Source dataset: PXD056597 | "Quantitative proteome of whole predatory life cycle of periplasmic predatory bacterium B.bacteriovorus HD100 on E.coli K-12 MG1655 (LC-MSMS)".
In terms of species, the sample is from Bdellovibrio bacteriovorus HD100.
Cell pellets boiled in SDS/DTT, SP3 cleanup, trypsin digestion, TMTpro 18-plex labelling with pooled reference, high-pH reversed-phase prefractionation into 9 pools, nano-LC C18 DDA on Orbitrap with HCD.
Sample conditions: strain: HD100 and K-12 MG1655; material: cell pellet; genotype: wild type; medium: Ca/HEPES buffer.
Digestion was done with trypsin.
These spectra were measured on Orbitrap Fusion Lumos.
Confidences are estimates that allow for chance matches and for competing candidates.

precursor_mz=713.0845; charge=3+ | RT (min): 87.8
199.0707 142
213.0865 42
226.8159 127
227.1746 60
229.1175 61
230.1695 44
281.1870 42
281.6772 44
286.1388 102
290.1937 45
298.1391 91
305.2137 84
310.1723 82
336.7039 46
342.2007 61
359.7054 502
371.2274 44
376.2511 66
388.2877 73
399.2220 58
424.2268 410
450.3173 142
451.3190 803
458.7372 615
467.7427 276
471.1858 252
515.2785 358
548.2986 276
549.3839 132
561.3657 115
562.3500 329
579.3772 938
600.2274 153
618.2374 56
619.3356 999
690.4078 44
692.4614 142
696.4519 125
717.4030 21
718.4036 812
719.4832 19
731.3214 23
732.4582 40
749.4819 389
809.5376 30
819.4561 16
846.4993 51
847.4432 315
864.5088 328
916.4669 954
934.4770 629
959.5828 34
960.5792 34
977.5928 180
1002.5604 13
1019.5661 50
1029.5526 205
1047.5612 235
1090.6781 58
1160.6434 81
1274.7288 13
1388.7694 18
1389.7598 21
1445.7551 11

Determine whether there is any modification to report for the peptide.
Yes. What should be reported: a TMTpro tag on the N-terminus and a TMTpro tag on K15.

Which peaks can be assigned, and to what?
227.1746 int(II)
229.1175 int(VE)
281.6772 y(2)-NH3++
286.1388 int(DAV)
290.1937 y(2)++
305.2137 tag ion
342.2007 int(ILD)
376.2511 b(1)
399.2220 int(ILDG)
451.3190 y(1)
548.2986 b(3)
561.3657 y(2)-H2O
562.3500 y(2)-NH3
579.3772 y(2)
619.3356 b(4)
690.4078 a(5)
692.4614 y(3)
718.4036 b(5)
732.4582 y(4)-NH3
749.4819 y(4)
819.4561 a(6)
846.4993 y(5)-H2O
847.4432 b(6)
864.5088 y(5)
916.4669 b(7)-H2O
934.4770 b(7)
959.5828 y(6)-H2O
960.5792 y(6)-H2O 13C
977.5928 y(6)
1019.5661 a(8)
1029.5526 b(8)-H2O
1047.5612 b(8)
1090.6781 y(7)
1160.6434 b(9)

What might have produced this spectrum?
{"[TMTpro]-AGDAVESIILDGIQK[TMTpro]": "very strong"}

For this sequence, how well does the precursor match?
By calculation the m/z is 713.0835, which means an error of +1.4 ppm.